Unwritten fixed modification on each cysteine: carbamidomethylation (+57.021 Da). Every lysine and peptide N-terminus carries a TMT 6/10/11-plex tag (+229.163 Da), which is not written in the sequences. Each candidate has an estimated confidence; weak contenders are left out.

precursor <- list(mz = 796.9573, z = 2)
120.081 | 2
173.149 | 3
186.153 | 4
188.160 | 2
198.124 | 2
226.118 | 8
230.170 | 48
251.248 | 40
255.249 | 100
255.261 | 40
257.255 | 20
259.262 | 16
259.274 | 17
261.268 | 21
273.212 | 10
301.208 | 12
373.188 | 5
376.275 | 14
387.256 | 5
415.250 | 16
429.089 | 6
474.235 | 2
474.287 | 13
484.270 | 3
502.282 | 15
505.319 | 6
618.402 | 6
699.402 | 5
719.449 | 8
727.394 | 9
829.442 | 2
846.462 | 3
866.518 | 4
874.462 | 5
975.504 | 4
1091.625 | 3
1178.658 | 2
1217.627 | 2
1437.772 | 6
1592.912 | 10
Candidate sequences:
1. ANSPQFTLEK [secure]
Molecular formula: C66[13C]8H119N15[15N]2O21
Calculated monoisotopic mass: 1591.8976 Da
Matched intensity: 42%
Source protein: Beta-galactosidase (A0A3Q2DDQ5)
Position in protein: 51-60
Protein's organism: Cyprinodon variegatus
Neutral mass: 1591.900 Da
Assignments:
120.081 | 2 (F immonium)
173.149 | 3 (unknown)
186.153 | 4 (unknown)
188.160 | 2 (unknown)
198.124 | 2 (unknown)
226.118 | 8 (unknown)
230.170 | 48 (whole tag)
251.248 | 40 (unknown)
255.249 | 100 (unknown)
255.261 | 40 (unknown)
257.255 | 20 (unknown)
259.262 | 16 (unknown)
259.274 | 17 (unknown)
261.268 | 21 (unknown)
273.212 | 10 (a1)
301.208 | 12 (b1)
373.188 | 5 (int(PQF))
376.275 | 14 (y1)
387.256 | 5 (a2)
415.250 | 16 (b2)
429.089 | 6 (unknown)
474.235 | 2 (int(PQFT))
474.287 | 13 (a3)
484.270 | 3 (b3-H2O)
502.282 | 15 (b3)
505.319 | 6 (y2)
618.402 | 6 (y3)
699.402 | 5 (a5)
719.449 | 8 (y4)
727.394 | 9 (b5)
829.442 | 2 (unknown)
846.462 | 3 (a6)
866.518 | 4 (y5)
874.462 | 5 (b6)
975.504 | 4 (b7)
1091.625 | 3 (y7)
1178.658 | 2 (y8)
1217.627 | 2 (b9)
1437.772 | 6 (unknown)
1592.912 | 10 (precursor)

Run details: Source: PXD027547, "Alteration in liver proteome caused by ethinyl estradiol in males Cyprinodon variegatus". This sample is of Cyprinodon variegatus origin. The sample: run type: fraction series; material: liver; sex: male; TMT mix: 5 ethinyl estradiol 100 ng/L pools and 5 solvent control (DMSO) pools; time: 7 days exposure. Digest: trypsin. Instrument: LTQ Orbitrap Elite.